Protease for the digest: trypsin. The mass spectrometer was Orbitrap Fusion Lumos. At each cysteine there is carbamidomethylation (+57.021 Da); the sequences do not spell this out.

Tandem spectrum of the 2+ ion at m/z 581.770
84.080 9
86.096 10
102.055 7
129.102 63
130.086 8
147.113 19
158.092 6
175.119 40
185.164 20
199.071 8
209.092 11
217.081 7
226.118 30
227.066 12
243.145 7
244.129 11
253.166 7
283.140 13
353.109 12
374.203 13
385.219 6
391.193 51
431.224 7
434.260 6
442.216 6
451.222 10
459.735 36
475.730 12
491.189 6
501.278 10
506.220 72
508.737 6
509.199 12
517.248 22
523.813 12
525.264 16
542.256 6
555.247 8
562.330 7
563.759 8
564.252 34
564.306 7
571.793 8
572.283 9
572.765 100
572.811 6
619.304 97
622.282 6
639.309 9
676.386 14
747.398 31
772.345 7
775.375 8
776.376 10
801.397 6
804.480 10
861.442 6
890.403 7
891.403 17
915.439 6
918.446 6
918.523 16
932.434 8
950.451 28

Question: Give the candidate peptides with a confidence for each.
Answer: EN[Deamidated]GNKLDSER
Confidence: confident

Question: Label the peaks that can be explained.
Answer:
| m/z | ion |
|---|---|
| 572.765 | precursor-H2O²⁺ |
| 619.304 | y5 |
| 506.220 | y4 |
| 391.193 | y3 |
| 175.119 | y1 |
| 459.735 | y8²⁺ |
| 747.398 | y6 |
| 517.248 | y9²⁺ |
| 374.203 | y6²⁺ |
| 227.066 | b2-H2O |
| 451.222 | y8-NH3²⁺ |
| 86.096 | imm(L/I) |
| 639.309 | b6-H2O |
| 84.080 | imm(K-NH3) |
| 217.081 | a2 |
| 431.224 | y7²⁺ |
| 102.055 | a1 |
| 243.145 | NK internal |
| 772.345 | b7 |
| 508.737 | y9-NH3²⁺ |
| 861.442 | y7 |
| 158.092 | y1-NH3 |

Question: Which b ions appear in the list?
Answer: b7.

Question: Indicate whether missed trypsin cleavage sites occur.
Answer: Uncut after K5; total 1.

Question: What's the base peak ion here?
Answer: m/z 572.765, ion precursor-H2O²⁺, the whole peptide after loss of water.

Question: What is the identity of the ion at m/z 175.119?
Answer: m/z 175.119, ion y1, the last residue (R), charge 1+.